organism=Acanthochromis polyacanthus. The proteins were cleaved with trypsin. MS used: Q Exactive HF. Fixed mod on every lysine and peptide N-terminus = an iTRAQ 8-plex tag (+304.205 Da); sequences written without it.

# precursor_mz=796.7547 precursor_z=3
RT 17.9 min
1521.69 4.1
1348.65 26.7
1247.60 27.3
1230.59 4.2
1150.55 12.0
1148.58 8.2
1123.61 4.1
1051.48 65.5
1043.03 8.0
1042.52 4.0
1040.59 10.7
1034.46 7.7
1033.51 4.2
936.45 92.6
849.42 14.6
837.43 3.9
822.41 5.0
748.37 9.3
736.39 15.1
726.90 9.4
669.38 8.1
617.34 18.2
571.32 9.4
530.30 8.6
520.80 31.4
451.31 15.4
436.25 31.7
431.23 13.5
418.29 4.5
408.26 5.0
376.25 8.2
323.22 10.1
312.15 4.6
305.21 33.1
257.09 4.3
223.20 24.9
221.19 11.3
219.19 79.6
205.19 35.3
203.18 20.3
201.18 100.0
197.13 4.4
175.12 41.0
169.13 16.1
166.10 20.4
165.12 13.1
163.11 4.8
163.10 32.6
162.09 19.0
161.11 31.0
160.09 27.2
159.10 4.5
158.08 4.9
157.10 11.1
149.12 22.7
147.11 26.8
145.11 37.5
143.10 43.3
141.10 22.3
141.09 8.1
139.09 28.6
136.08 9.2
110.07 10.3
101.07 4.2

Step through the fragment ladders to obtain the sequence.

Precursor neutral mass is 2387.242 Da (m/z 796.7547, charge state 3+).

The y ladder begins at 19.018 (water plus a proton) and is read from the C-terminus:
y1 175.12: +156.10 = R
y ion 431.23: +256.11 = a mass that would fit Q + Q
y ion 530.30: +99.07 = V
y ion 617.34: +87.04 = S
y ion 748.37: +131.03 = M
y ion 849.42: +101.05 = T
y ion 936.45: +87.03 = S
y ion 1051.48: +115.03 = a mass that would fit D
y ion 1150.55: +99.07 = V
y ion 1247.60: +97.05 = P
y ion 1348.65: +101.05 = T
Step from the last y ion to MH+: 1039.60 = residues not identified by this step

Reading the b ions from the N-terminus, with a proton (1.007) as the start:
b1 436.25: +435.24 = M with the terminal +304.21
b ion 1040.59: +604.34 = residues not identified by this step

So far the sequence reads M{604.34}TPV{115.03}STMSV{256.11}R, with masses in place of the unread parts.

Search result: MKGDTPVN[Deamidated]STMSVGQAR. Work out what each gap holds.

- K[iTRAQ8plex]GD: calculated 604.349, observed 604.34
- N[Deamidated]: calculated 115.027, observed 115.03
- GQA: calculated 256.117, observed 256.11
Calculated mass 2387.240 Da; observed 2387.242 Da.

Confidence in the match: 99%
Annotated peaks: imm(Q) = 101.07, y1 = 175.12, tag ion = 305.21, int(PVN[Deamidated]) = 312.15, a1 = 408.26, y4 = 431.23, b1 = 436.25, b4(2+) = 520.80, y5 = 530.30, b5(2+) = 571.32, y6 = 617.34, b7(2+) = 669.38, b8(2+) = 726.90, y7 = 748.37, y8 = 849.42, y9 = 936.45, y10-NH3 = 1034.46, b4 = 1040.59, y10 = 1051.48, y11 = 1150.55, y12 = 1247.60, y13 = 1348.65